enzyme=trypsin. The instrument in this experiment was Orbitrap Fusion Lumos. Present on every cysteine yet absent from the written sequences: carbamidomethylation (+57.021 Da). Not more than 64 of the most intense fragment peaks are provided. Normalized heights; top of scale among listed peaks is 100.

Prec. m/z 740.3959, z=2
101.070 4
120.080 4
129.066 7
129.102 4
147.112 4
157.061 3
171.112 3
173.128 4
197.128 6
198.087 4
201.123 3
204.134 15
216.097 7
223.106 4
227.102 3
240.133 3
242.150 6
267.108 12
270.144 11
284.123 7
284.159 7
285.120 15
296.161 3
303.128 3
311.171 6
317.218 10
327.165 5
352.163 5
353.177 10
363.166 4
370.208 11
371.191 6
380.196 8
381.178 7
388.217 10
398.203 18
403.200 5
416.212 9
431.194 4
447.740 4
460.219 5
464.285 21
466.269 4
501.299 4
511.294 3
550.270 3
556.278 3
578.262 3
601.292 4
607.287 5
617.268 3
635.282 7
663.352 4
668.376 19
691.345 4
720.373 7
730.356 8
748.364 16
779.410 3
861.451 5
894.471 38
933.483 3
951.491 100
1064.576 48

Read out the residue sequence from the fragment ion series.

Precursor m/z = 740.3959, charge = 2+, neutral mass = 1478.777 Da.

y series from the C-terminal end, starting value H2O + H+ (19.018):
y1 147.112: +128.094 = K
y2 204.134: +57.022 = G
y3 317.218: +113.084 = L/I
y4 464.285: +147.067 = F
y6 668.376: +204.091 = a gap, perhaps F + G
y8 894.471: +226.095 = a gap, perhaps E + P
y9 951.491: +57.020 = G
y10 1064.576: +113.085 = L/I
What is left from the last y ion to MH+: 415.21 = a gap, left open

The b series goes from the N-terminus, and its starting value is a proton (1.007):
b ion 129.066: +128.059 = a gap, perhaps Q, or A + G
b ion 216.097: +87.031 = S
b ion 303.128: +87.031 = S
b ion 416.212: +113.084 = L/I

Combined: [128.059]SSLLG[226.095][204.091]FLGK. These steps give only the mass of each gap. Mass does not tell L from I, so L stands for either.

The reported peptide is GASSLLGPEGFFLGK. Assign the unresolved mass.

GA accounts for the 128.059 gap (calc. 128.059).
PE accounts for the 226.095 gap (calc. 226.095).
GF accounts for the 204.091 gap (calc. 204.090).
Total: 1478.777 Da calculated, 1478.777 Da from the precursor.

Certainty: very high
Annotation: 101.07 (a2), 120.08 (imm F), 129.07 (b2), 129.10 (y1-H2O), 147.11 (y1), 171.11 (int(LG)), 173.13 (int(SL-CO)), 198.09 (b3-H2O), 201.12 (int(SL)), 204.13 (y2), 216.10 (b3), 227.10 (int(PE)), 284.12 (int(GPE)), 285.12 (b4-H2O), 303.13 (b4), 317.22 (y3), 352.16 (int(GFF)), 388.22 (a5), 398.20 (b5-H2O), 416.21 (b5), 431.19 (int(PEGF)), 447.74 (y8^2), 464.29 (y4), 578.26 (int(PEGFF)), 668.38 (y6), 691.35 (int(PEGFFL)), 779.41 (y7-H2O), 894.47 (y8), 933.48 (y9-H2O), 951.49 (y9), 1064.58 (y10)